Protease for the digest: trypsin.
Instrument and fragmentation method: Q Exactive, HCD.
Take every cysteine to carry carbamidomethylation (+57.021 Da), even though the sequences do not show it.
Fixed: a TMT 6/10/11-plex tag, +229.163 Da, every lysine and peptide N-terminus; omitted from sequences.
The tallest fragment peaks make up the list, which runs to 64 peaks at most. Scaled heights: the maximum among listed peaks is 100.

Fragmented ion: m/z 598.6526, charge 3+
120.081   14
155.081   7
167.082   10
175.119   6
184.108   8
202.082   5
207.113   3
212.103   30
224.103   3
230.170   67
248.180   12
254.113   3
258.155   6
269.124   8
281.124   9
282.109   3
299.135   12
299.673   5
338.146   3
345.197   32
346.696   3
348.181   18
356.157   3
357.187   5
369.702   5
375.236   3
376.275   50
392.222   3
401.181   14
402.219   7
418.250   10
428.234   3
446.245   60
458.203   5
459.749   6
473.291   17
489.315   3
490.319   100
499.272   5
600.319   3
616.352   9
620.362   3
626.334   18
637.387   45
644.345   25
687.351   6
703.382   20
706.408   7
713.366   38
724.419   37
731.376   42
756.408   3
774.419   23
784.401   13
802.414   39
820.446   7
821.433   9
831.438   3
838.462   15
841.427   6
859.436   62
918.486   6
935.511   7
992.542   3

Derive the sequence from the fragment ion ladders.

For precursor m/z 598.6526 and charge 3+: neutral mass 1792.936 Da.

With water plus a proton (19.018) as the starting point, the y ladder from the C-terminus reads:
y1 376.275: +357.257 = K(+229.16)
y2 490.319: +114.044 = N
y3 637.387: +147.068 = F
y4 724.419: +87.032 = S
y5 838.462: +114.043 = N
y6 935.511: +97.049 = P
y7 992.542: +57.031 = G
The whole peptide (MH+) lies 801.40 above the last y ion, matching an open gap

b series, N-terminal residue first, counted from a proton (1.007):
b1 345.197: +344.190 = D with the terminal +229.16
b2 446.245: +101.048 = T
b4 644.345: +198.100 = a gap that may be P + T (this step gives no order)
b5 731.376: +87.031 = S
b6 802.414: +71.038 = A
b7 859.436: +57.022 = G

So far the sequence reads DT{198.100}SAGPNSFNK, with masses in place of the unread parts.

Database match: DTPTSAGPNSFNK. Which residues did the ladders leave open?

198.100 = PT (calculated 198.100)
Its calculated mass is 1792.936 Da, and the precursor gives 1792.936.

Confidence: almost certain
Fragment assignments: 490.319 y2 | 230.170 intact tag | 859.436 b7 | 446.245 b2 | 376.275 y1 | 637.387 y3 | 731.376 b5 | 802.414 b6 | 713.366 b5-H2O | 724.419 y4 | 345.197 b1 | 212.103 PN internal | 644.345 b4 | 774.419 a6 | 703.382 a5 | 626.334 y10 2+ | 473.291 y2-NH3 | 838.462 y5 | 120.081 F immonium | 784.401 b6-H2O | 299.135 PNS internal | 418.250 a2 | 281.124 PNS-H2O internal | 616.352 a4 | 821.433 y5-NH3 | 184.108 PN-CO internal | 269.124 GPN internal | 820.446 y5-H2O | 155.081 GP internal | 706.408 y4-H2O | 935.511 y6 | 459.749 y6-NH3 2+ | 841.427 b7-H2O | 918.486 y6-NH3 | 202.082 NS internal | 356.157 GPNS internal | 831.438 a7 | 992.542 y7 | 620.362 y3-NH3 | 428.234 b2-H2O